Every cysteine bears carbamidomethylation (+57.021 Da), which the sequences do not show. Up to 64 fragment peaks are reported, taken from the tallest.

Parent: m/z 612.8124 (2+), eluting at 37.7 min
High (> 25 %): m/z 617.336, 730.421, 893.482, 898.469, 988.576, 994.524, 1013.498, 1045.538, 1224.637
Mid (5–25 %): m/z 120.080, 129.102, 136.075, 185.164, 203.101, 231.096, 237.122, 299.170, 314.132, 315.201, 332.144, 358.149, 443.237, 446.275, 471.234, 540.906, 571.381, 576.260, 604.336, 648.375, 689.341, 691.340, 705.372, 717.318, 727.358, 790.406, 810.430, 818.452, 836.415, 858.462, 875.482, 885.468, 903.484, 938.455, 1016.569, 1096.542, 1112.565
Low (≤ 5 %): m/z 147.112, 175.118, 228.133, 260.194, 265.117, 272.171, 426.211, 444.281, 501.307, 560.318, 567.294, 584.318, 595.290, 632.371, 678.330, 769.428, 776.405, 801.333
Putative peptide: TETYIGNWLK, probability 99%
Mods: none
Error: -6.8 ppm
Share of listed intensity explained: 29%
Neutral mass: 1223.610 Da
Peaks accounted for:
* 147.112 = y1
* 260.194 = y2
* 446.275 = y3
* 560.318 = y4
* 617.336 = y5
* 730.421 = y6
* 893.482 = y7
* 994.524 = y8
* 231.096 = b2
* 332.144 = b3
* 129.102 = y1-H2O
* 314.132 = b3-H2O
* 203.101 = a2
* 358.149 = int. GNW
* 471.234 = int. IGNW
* 136.075 = Y immonium

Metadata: Organism: Polytomella sp. SAG 198.80. Protease: trypsin. The instrument used was Q Exactive HF.